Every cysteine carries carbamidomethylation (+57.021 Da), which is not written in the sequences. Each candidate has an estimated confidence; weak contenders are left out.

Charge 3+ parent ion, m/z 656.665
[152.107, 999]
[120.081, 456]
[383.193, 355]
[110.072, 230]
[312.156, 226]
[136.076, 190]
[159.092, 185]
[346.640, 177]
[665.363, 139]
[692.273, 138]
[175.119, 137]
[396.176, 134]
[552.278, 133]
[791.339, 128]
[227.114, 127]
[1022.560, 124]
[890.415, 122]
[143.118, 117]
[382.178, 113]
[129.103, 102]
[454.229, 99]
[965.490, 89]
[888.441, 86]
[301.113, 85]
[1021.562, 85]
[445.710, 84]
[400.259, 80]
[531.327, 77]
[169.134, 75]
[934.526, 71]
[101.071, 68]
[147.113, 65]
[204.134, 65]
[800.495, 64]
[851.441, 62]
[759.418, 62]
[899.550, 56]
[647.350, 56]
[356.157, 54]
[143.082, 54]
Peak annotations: 227.11: y2 +HA | 356.16: y3 +E | 552.28: y4 +K[Crotonyl] | 665.36: y5 +L | 851.44: y6 +W | 965.49: y7 +N | 692.27: b6 | 346.64: b6++ | 791.34: b7 +V | 396.18: b7++ | 890.42: b8 +V | 445.71: b8++ | 647.35: y5-H2O | 110.07: imm(H) | 159.09: imm(W)
Candidate: TSNHHDVVLNWLK[Crotonyl]EHA [confident]
Molecular formula: C88H130N26O26 | Explained intensity: 32% | Source protein: Putative peroxiredoxin bcp (bcp, P0AE54) | Location: 141-156 | Taxon: Escherichia coli

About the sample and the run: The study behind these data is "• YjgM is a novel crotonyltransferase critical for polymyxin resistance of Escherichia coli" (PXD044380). The sample was obtained from Escherichia coli. Sample conditions: material: whole-cell protein; genotype: wild type; extract: crotonyl-lysine peptide enrichment. Cleavage enzyme: trypsin. Which instrument and fragmentation? Q Exactive and HCD.